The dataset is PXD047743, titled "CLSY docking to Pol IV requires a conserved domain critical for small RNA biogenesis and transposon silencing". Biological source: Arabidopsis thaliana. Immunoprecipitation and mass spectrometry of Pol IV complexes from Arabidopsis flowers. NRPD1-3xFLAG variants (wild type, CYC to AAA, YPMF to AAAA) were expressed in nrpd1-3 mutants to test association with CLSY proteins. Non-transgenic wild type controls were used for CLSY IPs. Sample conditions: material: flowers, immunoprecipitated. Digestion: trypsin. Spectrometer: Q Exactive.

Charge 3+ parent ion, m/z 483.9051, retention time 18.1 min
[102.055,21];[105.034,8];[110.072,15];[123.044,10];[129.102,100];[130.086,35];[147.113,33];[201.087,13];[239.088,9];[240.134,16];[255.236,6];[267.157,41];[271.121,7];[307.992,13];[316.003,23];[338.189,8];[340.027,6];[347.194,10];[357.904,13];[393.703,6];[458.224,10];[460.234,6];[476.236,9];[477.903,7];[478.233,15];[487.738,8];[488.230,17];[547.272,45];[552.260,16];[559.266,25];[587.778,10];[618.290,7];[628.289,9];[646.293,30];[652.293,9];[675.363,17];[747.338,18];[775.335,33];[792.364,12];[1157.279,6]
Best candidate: MREAASEKAEAEK
Posterior probability: 0.99
Formula: C58H100N18O23S | Explained intensity: 71% | Backbone bonds with an ion: 9 of 12 | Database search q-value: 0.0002 | Source protein: Hypersensitive-induced response protein 2 (HIR2, Q9CAR7) | Protein positions: 170-182 | Order taken from the database: M1-A4
Ion assignments: {"imm E": 102.055, "y1-H2O": 129.102, "y1-NH3": 130.086, "y1": 147.113, "internal EA": 201.087, "b2-NH3": 271.121, "y6++": 338.189, "y3": 347.194, "y7-H2O++": 393.703, "y4-H2O": 458.224, "a4": 460.234, "y4": 476.236, "p-H2O+++": 477.903, "p-NH3+++": 478.233, "b9++": 487.738, "b4": 488.230, "y5": 547.272, "b10++": 552.260, "b5": 559.266, "b11++": 587.778, "b6-H2O": 628.289, "b6": 646.293, "b12++": 652.293, "y6": 675.363, "b7": 775.335}